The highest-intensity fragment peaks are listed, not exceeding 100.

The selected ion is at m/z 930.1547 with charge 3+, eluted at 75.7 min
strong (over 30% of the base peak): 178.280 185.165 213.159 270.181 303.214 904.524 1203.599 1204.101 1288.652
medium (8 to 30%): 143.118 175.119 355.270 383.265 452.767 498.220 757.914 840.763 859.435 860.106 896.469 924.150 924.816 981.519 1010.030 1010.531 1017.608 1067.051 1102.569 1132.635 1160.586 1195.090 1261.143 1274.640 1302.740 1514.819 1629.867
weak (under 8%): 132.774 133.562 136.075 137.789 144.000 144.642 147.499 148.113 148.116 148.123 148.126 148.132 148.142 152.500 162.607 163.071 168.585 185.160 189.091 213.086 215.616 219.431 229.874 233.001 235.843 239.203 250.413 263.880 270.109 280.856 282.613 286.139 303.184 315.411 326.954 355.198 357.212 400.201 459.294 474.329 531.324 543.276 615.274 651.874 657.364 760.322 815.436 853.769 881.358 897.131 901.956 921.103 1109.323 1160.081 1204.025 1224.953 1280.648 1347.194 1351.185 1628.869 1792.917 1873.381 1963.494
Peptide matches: {"VIGISDANGGLYNPDGLDIPYLLDKR": "50%", "VIGISDANGGLYNPDGIDIPYLLDKR": "50%"}
Fragment annotation (top candidate): 136.08 [immonium Y] | 175.12 [y1] | 185.17 [a2] | 213.09 [int(PD)] | 213.16 [b2] | 270.11 [int(PDG)] | 270.18 [b3] | 286.14 [int(DGL)] | 303.21 [y2] | 355.27 [a4] | 357.21 [int(LDK)] | 383.27 [b4] | 452.77 [y7 2+] | 498.22 [int(PDGLD)] | 531.32 [y4] | 651.87 [y11 2+] | 757.91 [y13 2+] | 859.44 [y24 3+] | 896.47 [y15 2+] | 897.13 [y25 3+] | 904.52 [y7] | 924.15 [precursor-H2O 3+] | 981.52 [y17 2+] | 1010.03 [y18 2+] | 1010.53 [y18 2+ M+1] | 1017.61 [y8] | 1067.05 [y19 2+] | 1102.57 [y20 2+] | 1132.64 [y9] | 1160.08 [y21 2+] | 1160.59 [b12] | 1195.09 [y22-NH3 2+] | 1203.60 [y22 2+] | 1204.10 [y22 2+ M+1] | 1274.64 [b13] | 1288.65 [y24 2+] | 1302.74 [y11] | 1514.82 [y13] | 1628.87 [y14] | 1629.87 [y14 M+1]

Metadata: Organism(s): Bacillus subtilis subsp. subtilis str. 168. The proteins had been digested by trypsin. Run on Orbitrap Fusion Lumos.